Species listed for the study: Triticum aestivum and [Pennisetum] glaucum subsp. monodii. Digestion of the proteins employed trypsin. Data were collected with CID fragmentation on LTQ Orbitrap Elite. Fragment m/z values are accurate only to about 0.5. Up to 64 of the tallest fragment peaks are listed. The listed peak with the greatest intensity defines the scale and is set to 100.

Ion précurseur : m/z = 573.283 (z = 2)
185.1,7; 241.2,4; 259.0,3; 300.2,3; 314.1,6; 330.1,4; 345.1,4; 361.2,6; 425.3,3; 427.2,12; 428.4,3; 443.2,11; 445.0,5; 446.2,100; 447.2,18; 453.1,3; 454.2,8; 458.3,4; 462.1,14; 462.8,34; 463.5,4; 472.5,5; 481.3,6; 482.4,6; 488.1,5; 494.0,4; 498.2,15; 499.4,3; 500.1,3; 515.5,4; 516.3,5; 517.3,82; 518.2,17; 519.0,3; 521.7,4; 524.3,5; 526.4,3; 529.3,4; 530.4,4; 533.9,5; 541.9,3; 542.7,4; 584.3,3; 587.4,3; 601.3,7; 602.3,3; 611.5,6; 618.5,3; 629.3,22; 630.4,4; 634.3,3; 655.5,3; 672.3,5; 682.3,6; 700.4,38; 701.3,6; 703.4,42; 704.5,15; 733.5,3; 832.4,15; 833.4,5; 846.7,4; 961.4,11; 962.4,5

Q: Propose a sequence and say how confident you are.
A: LAEEWAPSSR - 0.99

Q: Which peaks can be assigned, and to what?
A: y4 = 446.2, y5 = 517.3, y6 = 703.4, y7 = 832.4, y8 = 961.4, b2 = 185.1, b3 = 314.1, b4 = 443.2, b5 = 629.3, b6 = 700.4, b6-18 = 682.3, a5 = 601.3, y4+i = 447.2, y5+i = 518.2, b5+i = 630.4, b6+i = 701.3, y6+i = 704.5, y7+i = 833.4, y8+i = 962.4

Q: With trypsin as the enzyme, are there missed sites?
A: Zero missed sites.

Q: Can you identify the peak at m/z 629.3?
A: It is b5 at m/z 629.3: the first 5 residues (LAEEW), charge 1+.

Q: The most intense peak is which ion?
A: The ion y4 gives the peak at m/z 446.2; it corresponds to the last 4 residues (PSSR), charge 1+.